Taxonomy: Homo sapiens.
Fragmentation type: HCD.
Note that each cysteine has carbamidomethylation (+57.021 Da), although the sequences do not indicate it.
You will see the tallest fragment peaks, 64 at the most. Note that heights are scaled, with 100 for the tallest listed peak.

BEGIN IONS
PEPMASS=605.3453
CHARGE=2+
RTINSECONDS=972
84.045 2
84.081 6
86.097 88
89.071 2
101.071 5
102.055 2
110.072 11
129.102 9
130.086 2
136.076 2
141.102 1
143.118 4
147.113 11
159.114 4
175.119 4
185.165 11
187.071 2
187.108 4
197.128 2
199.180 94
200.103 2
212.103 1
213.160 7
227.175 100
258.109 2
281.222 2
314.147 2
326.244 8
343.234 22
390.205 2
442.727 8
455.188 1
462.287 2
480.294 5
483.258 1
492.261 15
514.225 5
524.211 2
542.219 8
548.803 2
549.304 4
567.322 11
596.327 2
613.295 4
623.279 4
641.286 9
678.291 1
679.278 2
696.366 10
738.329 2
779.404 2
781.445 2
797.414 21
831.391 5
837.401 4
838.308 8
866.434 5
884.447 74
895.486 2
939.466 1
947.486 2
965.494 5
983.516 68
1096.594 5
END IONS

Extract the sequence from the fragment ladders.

Precursor: m/z 605.3453; charge: 2+; neutral mass: 1208.676 Da.

y ions read from the C-terminal end; the starting point is water plus a proton (19.018):
y1 147.113: +128.095 = K
y3 343.234: +196.121 = possibly P + V
y4 480.294: +137.060 = H
y5 567.322: +87.028 = S
y6 696.366: +129.044 = E
y7 797.414: +101.048 = T
y8 884.447: +87.033 = S
y9 983.516: +99.069 = V
y10 1096.594: +113.078 = L/I
From: last y ion; to: whole peptide (MH+); difference: 113.09 = L/I

b ions: N-terminus first, starting mass one proton (1.007):
b2 227.175: +226.168 = perhaps L/I + L/I
b3 326.244: +99.069 = V

Partial sequence: LLVSTESH<196.121>K. L stands for leucine or isoleucine, which have the same mass.

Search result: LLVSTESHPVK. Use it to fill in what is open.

PV weighs 196.121, for the gap of 196.121.
Peptide mass: 1208.676 Da (calculated).

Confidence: 0.99
Peak labels:
ion	m/z
immonium E-H2O	84.045
immonium K-NH3	84.081
immonium L/I	86.097
immonium E	102.055
immonium H	110.072
y1-H2O	129.102
y1-NH3	130.086
y1	147.113
VS-CO internal	159.114
LV-CO internal	185.165
VS internal	187.108
PV internal	197.128
a2	199.180
LV internal	213.160
b2	227.175
b3	326.244
y3	343.234
y7-H2O²⁺	390.205
y8²⁺	442.727
TESH internal	455.188
y4	480.294
y9-H2O²⁺	483.258
y9²⁺	492.261
y10²⁺	548.803
y5	567.322
y6	696.366
y7-H2O	779.404
y7	797.414
y8-H2O	866.434
y8	884.447
y9	983.516
y10	1096.594